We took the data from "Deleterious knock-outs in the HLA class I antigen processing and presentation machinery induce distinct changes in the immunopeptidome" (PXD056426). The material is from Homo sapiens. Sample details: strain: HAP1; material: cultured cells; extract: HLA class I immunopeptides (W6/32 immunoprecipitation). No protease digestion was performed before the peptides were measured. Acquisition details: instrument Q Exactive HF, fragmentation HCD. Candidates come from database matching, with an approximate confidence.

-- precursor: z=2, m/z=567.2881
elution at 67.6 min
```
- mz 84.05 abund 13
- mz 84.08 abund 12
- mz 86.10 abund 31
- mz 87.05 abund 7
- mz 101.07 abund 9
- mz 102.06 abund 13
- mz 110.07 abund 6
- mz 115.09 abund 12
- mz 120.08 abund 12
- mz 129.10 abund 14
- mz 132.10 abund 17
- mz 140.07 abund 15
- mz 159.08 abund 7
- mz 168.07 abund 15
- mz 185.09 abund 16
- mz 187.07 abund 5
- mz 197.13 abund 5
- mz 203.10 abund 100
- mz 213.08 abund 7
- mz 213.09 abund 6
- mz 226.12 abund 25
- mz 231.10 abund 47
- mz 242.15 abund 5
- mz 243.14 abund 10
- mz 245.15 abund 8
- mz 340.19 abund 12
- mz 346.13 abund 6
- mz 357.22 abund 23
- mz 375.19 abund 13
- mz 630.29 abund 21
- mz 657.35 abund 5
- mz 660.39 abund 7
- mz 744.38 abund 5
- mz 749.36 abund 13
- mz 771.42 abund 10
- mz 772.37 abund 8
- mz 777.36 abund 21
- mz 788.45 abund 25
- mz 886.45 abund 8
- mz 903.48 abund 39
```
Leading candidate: TEDQRFPQL
How sure: near certain
Other possibilities: none
Monoisotopic mass: 1132.5513 Da; Backbone bonds with an ion: 6 of 8; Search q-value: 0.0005; From protein: RNA-binding protein NOB1 (NOB1, Q9ULX3); Taxon: Homo sapiens
Peak identities:
```
- mz 84.05 abund 13 E-H2O immonium
- mz 84.08 abund 12 ?
- mz 86.10 abund 31 L/I immonium
- mz 87.05 abund 7 ?
- mz 101.07 abund 9 Q immonium
- mz 102.06 abund 13 E immonium
- mz 110.07 abund 6 ?
- mz 115.09 abund 12 ?
- mz 120.08 abund 12 F immonium
- mz 129.10 abund 14 ?
- mz 132.10 abund 17 y1
- mz 140.07 abund 15 ?
- mz 159.08 abund 7 ?
- mz 168.07 abund 15 ?
- mz 185.09 abund 16 ?
- mz 187.07 abund 5 ?
- mz 197.13 abund 5 ?
- mz 203.10 abund 100 a2
- mz 213.08 abund 7 ?
- mz 213.09 abund 6 b2-H2O
- mz 226.12 abund 25 internal-PQ
- mz 231.10 abund 47 b2
- mz 242.15 abund 5 y2-H2O
- mz 243.14 abund 10 y2-NH3
- mz 245.15 abund 8 ?
- mz 340.19 abund 12 y3-NH3
- mz 346.13 abund 6 b3
- mz 357.22 abund 23 y3
- mz 375.19 abund 13 ?
- mz 630.29 abund 21 b5
- mz 657.35 abund 5 ?
- mz 660.39 abund 7 y5
- mz 744.38 abund 5 ?
- mz 749.36 abund 13 a6
- mz 771.42 abund 10 y6-NH3
- mz 772.37 abund 8 ?
- mz 777.36 abund 21 b6
- mz 788.45 abund 25 y6
- mz 886.45 abund 8 y7-NH3
- mz 903.48 abund 39 y7
```